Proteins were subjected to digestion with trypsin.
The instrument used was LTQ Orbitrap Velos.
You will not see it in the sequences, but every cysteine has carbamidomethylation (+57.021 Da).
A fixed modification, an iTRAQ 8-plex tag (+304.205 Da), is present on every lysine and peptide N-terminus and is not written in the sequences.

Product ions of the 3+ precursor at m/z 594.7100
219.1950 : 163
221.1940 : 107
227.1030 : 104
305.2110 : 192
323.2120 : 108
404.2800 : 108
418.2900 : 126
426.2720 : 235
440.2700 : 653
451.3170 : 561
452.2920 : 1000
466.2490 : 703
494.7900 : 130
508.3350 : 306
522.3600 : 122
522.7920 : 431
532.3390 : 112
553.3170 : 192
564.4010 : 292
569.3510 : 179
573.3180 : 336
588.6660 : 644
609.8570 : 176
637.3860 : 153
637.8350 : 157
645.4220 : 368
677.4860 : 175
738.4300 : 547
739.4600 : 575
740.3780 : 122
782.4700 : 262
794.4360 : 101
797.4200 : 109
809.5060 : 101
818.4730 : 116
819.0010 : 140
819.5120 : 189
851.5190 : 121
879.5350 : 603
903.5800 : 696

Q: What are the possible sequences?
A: VQLPHPEIIK
Conf.: 99%

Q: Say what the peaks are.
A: 227.1030 = internal PE, 305.2110 = whole tag, 404.2800 = b1, 440.2700 = b5²⁺, 451.3170 = y1, 452.2920 = y5²⁺, 532.3390 = b2, 553.3170 = b7²⁺, 564.4010 = y2, 569.3510 = y7²⁺, 609.8570 = b8²⁺, 645.4220 = b3, 677.4860 = y3, 879.5350 = b5, 903.5800 = y5

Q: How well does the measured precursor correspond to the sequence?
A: +3.2 ppm, based on a calculated m/z of 594.7081.

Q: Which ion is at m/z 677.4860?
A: The ion observed at m/z 677.4860 is y3. It represents the last 3 residues (IIK), charge 1+.

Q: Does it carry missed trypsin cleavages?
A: No.

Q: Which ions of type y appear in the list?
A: y1, y2, y3, y5 and y7.